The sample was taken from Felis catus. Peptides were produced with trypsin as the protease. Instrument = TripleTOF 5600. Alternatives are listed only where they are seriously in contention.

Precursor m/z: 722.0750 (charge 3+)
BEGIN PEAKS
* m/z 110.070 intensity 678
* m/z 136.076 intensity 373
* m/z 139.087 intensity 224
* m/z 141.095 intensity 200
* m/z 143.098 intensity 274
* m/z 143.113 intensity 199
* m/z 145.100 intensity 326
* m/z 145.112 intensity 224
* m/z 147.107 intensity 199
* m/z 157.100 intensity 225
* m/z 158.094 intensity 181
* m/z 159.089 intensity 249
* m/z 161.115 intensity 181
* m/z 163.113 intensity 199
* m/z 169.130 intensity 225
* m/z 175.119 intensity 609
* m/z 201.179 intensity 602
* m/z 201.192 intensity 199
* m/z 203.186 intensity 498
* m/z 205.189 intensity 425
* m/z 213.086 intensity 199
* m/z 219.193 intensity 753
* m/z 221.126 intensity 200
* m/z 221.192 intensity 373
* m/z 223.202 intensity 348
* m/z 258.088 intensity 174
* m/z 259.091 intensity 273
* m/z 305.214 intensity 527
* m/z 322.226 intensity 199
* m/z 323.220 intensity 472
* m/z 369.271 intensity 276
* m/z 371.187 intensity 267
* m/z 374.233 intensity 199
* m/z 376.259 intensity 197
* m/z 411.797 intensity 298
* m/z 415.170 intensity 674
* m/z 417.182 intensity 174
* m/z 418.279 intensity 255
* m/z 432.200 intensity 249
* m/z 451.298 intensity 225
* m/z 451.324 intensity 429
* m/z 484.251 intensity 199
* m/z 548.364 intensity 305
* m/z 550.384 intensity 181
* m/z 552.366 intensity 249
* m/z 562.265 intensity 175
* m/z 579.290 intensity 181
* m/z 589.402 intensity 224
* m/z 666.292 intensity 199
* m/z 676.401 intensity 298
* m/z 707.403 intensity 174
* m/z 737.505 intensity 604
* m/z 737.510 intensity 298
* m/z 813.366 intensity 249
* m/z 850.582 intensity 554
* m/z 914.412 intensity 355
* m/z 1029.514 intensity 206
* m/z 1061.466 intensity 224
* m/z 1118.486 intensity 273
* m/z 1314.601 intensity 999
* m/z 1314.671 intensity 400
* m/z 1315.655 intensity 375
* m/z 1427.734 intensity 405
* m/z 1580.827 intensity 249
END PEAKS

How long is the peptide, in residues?
13 residues long.

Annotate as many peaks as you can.
1314.601 (y11), 415.170 (y3-NH3), 175.119 (y1), 850.582 (b2), 1427.734 (y12), 914.412 (y7), 737.510 (b1), 1118.486 (y9), 813.366 (y6), 432.200 (y3), 552.366 (b5++), 1061.466 (y8), 666.292 (y5), 158.094 (y1-NH3)

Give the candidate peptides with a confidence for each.
(+304.21)-K(+304.21)LPVGFTFSFPC(+57.02)R
Chance of being right: 99%

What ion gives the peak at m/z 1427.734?
m/z: 1427.734 | Ion: y12 | Description: the last 12 residues (LPVGFTFSFPCR), charge 1+

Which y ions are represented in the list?
y1, y3, y5, y6, y7, y8, y9, y11 and y12.

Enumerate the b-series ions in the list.
b1, b2 and b5.